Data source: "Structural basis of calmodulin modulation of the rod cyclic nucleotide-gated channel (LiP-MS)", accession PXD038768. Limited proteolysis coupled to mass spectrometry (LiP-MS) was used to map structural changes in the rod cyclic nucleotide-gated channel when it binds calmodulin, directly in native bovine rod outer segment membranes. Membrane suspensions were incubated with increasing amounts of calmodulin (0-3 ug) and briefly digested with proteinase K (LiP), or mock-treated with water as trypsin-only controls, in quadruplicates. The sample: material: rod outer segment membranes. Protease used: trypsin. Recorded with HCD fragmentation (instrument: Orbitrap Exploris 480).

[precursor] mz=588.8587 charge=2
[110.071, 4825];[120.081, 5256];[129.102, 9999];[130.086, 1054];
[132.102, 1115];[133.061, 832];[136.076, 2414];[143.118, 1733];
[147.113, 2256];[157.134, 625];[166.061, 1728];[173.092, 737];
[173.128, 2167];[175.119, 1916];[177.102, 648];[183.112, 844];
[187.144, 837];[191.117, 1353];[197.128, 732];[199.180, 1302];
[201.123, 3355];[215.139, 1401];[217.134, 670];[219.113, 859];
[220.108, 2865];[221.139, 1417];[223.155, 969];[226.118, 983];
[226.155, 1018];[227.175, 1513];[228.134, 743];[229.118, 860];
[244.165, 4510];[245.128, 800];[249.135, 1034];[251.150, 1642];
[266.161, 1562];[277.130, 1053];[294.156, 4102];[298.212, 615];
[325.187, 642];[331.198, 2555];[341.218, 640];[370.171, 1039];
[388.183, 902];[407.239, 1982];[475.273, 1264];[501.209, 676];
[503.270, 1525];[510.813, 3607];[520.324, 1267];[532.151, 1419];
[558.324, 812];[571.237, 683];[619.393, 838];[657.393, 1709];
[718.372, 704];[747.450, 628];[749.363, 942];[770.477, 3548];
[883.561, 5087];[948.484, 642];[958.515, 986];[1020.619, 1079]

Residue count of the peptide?
A total of 10 residues.

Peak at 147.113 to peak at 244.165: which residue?
The residue matching the gap of 97.052 is proline (P), residue mass 97.053.

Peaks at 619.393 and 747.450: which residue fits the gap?
That is a gap of 128.057, so it matches glutamine (Q) (residue mass 128.059).

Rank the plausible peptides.
(cam)-VHLIVQVSPK, 85%

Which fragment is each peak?
147.113: y1
244.165: y2
331.198: y3
558.324: y5
657.393: y6
770.477: y7
883.561: y8
1020.619: y9
510.813: y9 2+
294.156: b2
407.239: b3
520.324: b4
619.393: b5
747.450: b6
130.086: y1-NH3
226.155: y2-H2O
129.102: a1
266.161: a2
199.180: internal LI-CO
223.155: internal HL-CO
227.175: internal LI
228.134: internal VQ
251.150: internal HL
341.218: internal IVQ
110.071: Imm-H

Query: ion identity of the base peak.
The ion at m/z 129.102 is a1, corresponding to the first residue (V), charge 1+, minus CO.

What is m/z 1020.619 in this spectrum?
m/z 1020.619 is labelled y9, which refers to the last 9 residues (HLIVQVSPK), charge 1+.

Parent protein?
Neurotrimin (NTM, Q58DA5), residues 128 to 137 (not unique: other genes encoding it, 1).

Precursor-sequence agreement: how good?
The computed m/z is 588.8586; the error is therefore +0.2 ppm.